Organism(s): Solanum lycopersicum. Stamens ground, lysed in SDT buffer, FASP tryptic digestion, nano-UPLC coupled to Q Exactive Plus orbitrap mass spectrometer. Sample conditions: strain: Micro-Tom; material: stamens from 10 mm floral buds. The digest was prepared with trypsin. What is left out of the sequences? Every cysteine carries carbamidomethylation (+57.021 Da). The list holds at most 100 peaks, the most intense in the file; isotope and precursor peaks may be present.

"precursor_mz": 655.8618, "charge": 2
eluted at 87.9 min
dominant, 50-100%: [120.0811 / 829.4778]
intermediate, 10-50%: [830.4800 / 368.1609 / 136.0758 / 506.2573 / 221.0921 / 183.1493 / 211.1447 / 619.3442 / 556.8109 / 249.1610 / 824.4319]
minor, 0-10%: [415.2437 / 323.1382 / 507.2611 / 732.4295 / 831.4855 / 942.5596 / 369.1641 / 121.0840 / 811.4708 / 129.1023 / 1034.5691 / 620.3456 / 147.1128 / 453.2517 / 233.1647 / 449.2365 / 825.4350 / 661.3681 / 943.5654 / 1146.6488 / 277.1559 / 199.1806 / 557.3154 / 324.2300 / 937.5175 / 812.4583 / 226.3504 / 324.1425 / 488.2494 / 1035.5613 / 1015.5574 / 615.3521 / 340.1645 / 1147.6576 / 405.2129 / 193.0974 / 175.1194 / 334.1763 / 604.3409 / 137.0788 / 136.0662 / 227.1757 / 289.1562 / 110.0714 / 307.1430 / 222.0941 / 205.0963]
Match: YLPLYGLALCK
Probability correct: 0.90
Chemical formula: C63H99N13O15S
Calculated monoisotopic mass: 1309.7104 Da
Intensity explained: 14%
From protein: Protein transport protein Sec24-like At3g07100 (A0A3Q7F833)
Residues: 853-863
Organism: Solanum lycopersicum
Measured neutral mass: 1309.709 Da
Ions assigned: y1-H2O (129.10); imm. Y (136.08); imm. Y isotope (137.08); y1 (147.11); a2 (249.16); b2 (277.16); y2 (307.14); y6 (661.37); y7 (824.43); y7 isotope (825.44); y8 (937.52); y9 (1034.57)
Further peaks fit a co-eluting peptide: YGFLPLIGGGSTK, charge 2, m/z 655.36; its peaks: b2 (221.09); b3 (368.16); y5 (449.24); y6 (506.26); y7 (619.34); y9 (829.48); y10 (942.56); y12 (1146.65)